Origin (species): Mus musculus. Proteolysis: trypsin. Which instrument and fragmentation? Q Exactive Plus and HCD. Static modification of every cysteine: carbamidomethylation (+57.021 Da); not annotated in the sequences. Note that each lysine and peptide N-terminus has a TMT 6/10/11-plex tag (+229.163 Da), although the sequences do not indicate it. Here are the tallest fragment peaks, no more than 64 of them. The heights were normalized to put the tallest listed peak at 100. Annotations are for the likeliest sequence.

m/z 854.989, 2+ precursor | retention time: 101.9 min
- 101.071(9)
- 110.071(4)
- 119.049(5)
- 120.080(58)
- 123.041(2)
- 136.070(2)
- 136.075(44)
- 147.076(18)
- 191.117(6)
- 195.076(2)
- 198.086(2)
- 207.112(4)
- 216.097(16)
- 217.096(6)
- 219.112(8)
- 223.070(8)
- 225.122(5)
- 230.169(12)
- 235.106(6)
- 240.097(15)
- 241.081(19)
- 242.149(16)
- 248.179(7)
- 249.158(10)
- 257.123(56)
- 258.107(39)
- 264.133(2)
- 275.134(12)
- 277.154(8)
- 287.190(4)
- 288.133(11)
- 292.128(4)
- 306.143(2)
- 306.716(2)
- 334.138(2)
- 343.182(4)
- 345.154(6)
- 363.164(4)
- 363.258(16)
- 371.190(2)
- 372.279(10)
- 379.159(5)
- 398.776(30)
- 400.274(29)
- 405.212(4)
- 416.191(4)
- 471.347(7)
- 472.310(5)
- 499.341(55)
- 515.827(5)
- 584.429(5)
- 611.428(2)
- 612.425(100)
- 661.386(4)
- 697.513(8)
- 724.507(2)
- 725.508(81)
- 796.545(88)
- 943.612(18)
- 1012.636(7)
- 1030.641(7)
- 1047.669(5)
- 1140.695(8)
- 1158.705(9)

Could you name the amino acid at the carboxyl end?
Glutamine, Q.

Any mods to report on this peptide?
No, none.

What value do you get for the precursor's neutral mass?
By the relation M = (m/z − 1.00728) × 2, M is 1707.963 Da.

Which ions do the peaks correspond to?
101.071 (immonium Q); 120.080 (immonium F); 136.075 (immonium Y); 147.076 (y(1)); 191.117 (internal-AF-CO); 198.086 (internal-SQ-H2O); 207.112 (internal-FS-CO); 216.097 (internal-SQ); 217.096 (internal-FS-H2O); 219.112 (internal-AF); 230.169 (intact tag); 235.106 (internal-FS); 242.149 (internal-LQ); 249.158 (internal-YL-CO); 257.123 (y(2)-H2O); 258.107 (y(2)-NH3); 264.133 (internal-QY-CO); 275.134 (y(2)); 277.154 (internal-YL); 287.190 (b(1)); 288.133 (internal-AFS-H2O); 292.128 (internal-QY); 306.143 (internal-AFS); 345.154 (internal-FSQ-H2O); 363.164 (internal-FSQ); 371.190 (y(3)-NH3); 372.279 (a(2)); 379.159 (internal-SQY); 400.274 (b(2)); 405.212 (internal-QYL); 471.347 (a(3)); 499.341 (b(3)); 584.429 (a(4)); 612.425 (b(4)); 697.513 (a(5)); 725.508 (b(5)); 796.545 (b(6)); 943.612 (b(7)); 1012.636 (b(8)-H2O); 1030.641 (b(8)); 1140.695 (b(9)-H2O); 1158.705 (b(9))

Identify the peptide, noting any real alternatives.
* GLVLIAFSQYLQQ, 99%